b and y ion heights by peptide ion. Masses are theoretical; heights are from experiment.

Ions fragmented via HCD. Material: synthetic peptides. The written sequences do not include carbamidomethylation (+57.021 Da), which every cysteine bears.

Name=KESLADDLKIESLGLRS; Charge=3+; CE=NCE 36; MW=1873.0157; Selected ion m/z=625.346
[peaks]
106.050 (1)(y1)  258.145 (15)(b2)  262.151 (6)(y2)  273.174 (1)(y5(2+))
345.177 (6)(b3)  375.235 (5)(y3)  380.180 (1)(b7(2+))  432.257 (39)(y4)
437.753 (1)(y8(2+))  458.261 (7)(b4)  500.769 (2)(b9(2+))  501.801 (25)(y9(2+))
529.298 (9)(b5)  545.341 (22)(y5)  557.311 (10)(b10(2+))  558.343 (21)(y10(2+))
615.856 (7)(y11(2+))  621.832 (4)(b11(2+))  632.373 (68)(y6)  644.325 (11)(b6)
665.348 (2)(b12(2+))  673.370 (5)(y12(2+))  708.888 (14)(y13(2+))  721.891 (1)(b13(2+))
759.352 (31)(b7)  761.415 (100)(y7)  765.430 (8)(y14(2+))  808.946 (29)(y15(2+))
872.436 (26)(b8)  873.468 (26)(y16(2+))  874.499 (86)(y8)  1000.531 (7)(b9)
1002.594 (14)(y9)  1115.678 (4)(y10)  1230.705 (2)(y11)  1345.732 (1)(y12)
$$$$

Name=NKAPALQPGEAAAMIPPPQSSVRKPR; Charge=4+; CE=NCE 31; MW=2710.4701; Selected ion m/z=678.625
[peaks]
175.119 (4)(y1)  186.127 (1)(y4(3+))  243.145 (2)(b2)  272.172 (1)(y2)
314.182 (2)(b3)  384.560 (2)(y10(3+))  411.235 (1)(b4)  416.911 (12)(y11(3+))
482.272 (3)(b5)  527.809 (3)(y9(2+))  539.288 (3)(b11(2+))  574.807 (4)(b12(2+))
576.336 (10)(y10(2+))  595.356 (3)(b6)  610.325 (10)(b13(2+))  624.862 (100)(y11(2+))
663.695 (5)(y19(3+))  675.845 (4)(b14(2+))  681.404 (17)(y12(2+))  706.381 (2)(y20(3+))
723.415 (12)(b7)  732.387 (2)(b15(2+))  746.924 (16)(y13(2+))  782.443 (16)(y14(2+))
817.962 (10)(y15(2+))  853.480 (5)(y16(2+))  946.512 (2)(y18(2+))  995.039 (6)(y19(2+))
1219.643 (2)(b13)
$$$$

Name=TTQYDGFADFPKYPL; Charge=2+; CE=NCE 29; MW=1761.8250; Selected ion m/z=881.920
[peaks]
203.103 (9)(b2)  229.155 (100)(y2)  331.161 (12)(b3)  392.218 (24)(y3)
494.225 (6)(b4)  520.313 (5)(y4)  609.251 (5)(b5)  617.366 (38)(y5)
666.273 (2)(b6)  764.434 (12)(y6)  780.872 (1)(y13(2+))  813.341 (4)(b7)
879.461 (3)(y7)  884.378 (2)(b8)  950.498 (8)(y8)  999.405 (4)(b9)
1097.567 (2)(y9)  1146.474 (4)(b10)  1154.588 (8)(y10)  1269.615 (9)(y11)
1371.622 (1)(b12)  1432.678 (11)(y12)  1534.685 (12)(b13)  1560.737 (2)(y13)
$$$$

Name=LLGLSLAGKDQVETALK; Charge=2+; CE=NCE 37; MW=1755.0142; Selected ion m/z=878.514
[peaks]
147.113 (38)(y1)  227.175 (63)(b2)  260.197 (25)(y2)  284.197 (100)(b3)
331.234 (14)(y3)  432.282 (21)(y4)  484.313 (10)(b5)  544.801 (5)(y10(2+))
561.324 (22)(y5)  580.320 (6)(y11(2+))  636.862 (3)(y12(2+))  660.393 (14)(y6)
680.378 (12)(y13(2+))  765.430 (3)(y15(2+))  788.451 (22)(y7)  821.972 (4)(y16(2+))
903.478 (26)(y8)  1031.573 (9)(y9)  1088.595 (40)(y10)  1096.636 (6)(b11)
1159.632 (33)(y11)  1272.716 (11)(y12)  1359.748 (23)(y13)  1529.853 (5)(y15)
$$$$

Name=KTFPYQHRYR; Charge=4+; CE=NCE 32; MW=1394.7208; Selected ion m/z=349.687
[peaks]
175.119 (41)(y1)  230.150 (6)(b2)  247.645 (5)(y3(2+))  308.160 (6)(y6(3+))
316.175 (41)(y4(2+))  338.182 (28)(y2)  340.510 (7)(y7(3+))  377.218 (10)(b3)
380.204 (49)(y5(2+))  423.216 (2)(y9(3+))  461.736 (93)(y6(2+))  474.271 (5)(b4)
494.283 (3)(y3)  510.262 (100)(y7(2+))  583.796 (3)(y8(2+))  631.342 (7)(y4)
759.401 (4)(y5)  765.393 (3)(b6)  922.464 (2)(y6)
$$$$

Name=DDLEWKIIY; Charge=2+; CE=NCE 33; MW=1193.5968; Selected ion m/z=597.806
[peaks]
182.081 (100)(y1)  231.061 (42)(b2)  295.165 (23)(y2)  344.145 (32)(b3)
394.185 (2)(b6(2+))  408.249 (1)(y3)  450.727 (1)(b7(2+))  473.188 (45)(b4)
482.779 (1)(y7(2+))  536.344 (15)(y4)  540.292 (3)(y8(2+))  659.267 (30)(b5)
722.424 (21)(y5)  787.362 (10)(b6)  851.466 (8)(y6)  900.446 (61)(b7)
964.550 (2)(y7)  1013.530 (12)(b8)
$$$$

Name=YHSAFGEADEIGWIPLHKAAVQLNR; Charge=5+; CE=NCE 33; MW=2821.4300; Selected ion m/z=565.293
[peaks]
175.119 (4)(y1)  289.162 (2)(y2)  301.130 (14)(b2)  332.148 (1)(b6(2+))
388.162 (7)(b3)  396.669 (3)(b7(2+))  402.246 (5)(y3)  416.251 (14)(y11(3+))
432.188 (1)(b8(2+))  450.275 (3)(y8(2+))  453.945 (4)(y12(3+))  459.199 (6)(b4)
489.701 (2)(b9(2+))  518.804 (30)(y9(2+))  530.305 (8)(y4)  534.979 (4)(y14(3+))
554.223 (1)(b10(2+))  572.674 (2)(y15(3+))  575.346 (5)(y10(2+))  606.267 (11)(b5)
623.873 (100)(y11(2+))  629.373 (5)(y5)  663.289 (12)(b6)  680.415 (21)(y12(2+))
700.410 (10)(y6)  771.447 (22)(y7)  773.454 (7)(y13(2+))  792.331 (18)(b7)
801.965 (30)(y14(2+))  858.507 (3)(y15(2+))  863.368 (4)(b8)  899.542 (14)(y8)
978.395 (5)(b9)  1036.601 (4)(y9)  1107.438 (7)(b10)  1149.685 (1)(y10)
1246.738 (6)(y11)  1277.543 (1)(b12)
$$$$

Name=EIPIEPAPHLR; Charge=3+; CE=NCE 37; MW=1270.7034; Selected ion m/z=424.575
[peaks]
175.119 (23)(y1)  213.135 (8)(y3(2+))  243.134 (13)(b2)  261.661 (39)(y4(2+))
288.203 (20)(y2)  297.180 (4)(y5(2+))  340.187 (23)(b3)  345.706 (12)(y6(2+))
425.262 (25)(y3)  522.315 (67)(y4)  593.352 (19)(y5)  690.405 (100)(y6)
819.447 (20)(y7)  932.531 (7)(y8)
$$$$

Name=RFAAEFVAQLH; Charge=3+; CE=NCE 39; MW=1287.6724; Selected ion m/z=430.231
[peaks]
156.077 (100)(y1)  234.632 (1)(y4(2+))  269.161 (31)(y2)  304.177 (4)(b2)
375.214 (14)(b3)  397.219 (4)(y3)  446.251 (32)(b4)  468.257 (22)(y4)
567.325 (4)(y5)  575.294 (73)(b5)  714.393 (1)(y6)  722.362 (14)(b6)
$$$$

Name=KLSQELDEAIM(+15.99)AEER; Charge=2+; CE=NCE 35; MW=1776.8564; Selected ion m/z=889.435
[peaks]
175.119 (100)(y1)  242.186 (31)(b2)  304.162 (53)(y2)  329.218 (13)(b3)
433.204 (16)(y3)  457.277 (5)(b4)  504.241 (26)(y4)  586.320 (8)(b5)
651.277 (21)(y5)  699.404 (9)(b6)  764.361 (18)(y6)  814.430 (21)(b7)
835.398 (24)(y7)  943.473 (9)(b8)  964.440 (26)(y8)  1014.510 (12)(b9)
1079.467 (27)(y9)  1127.594 (10)(b10)  1192.551 (26)(y10)  1321.594 (12)(y11)
$$$$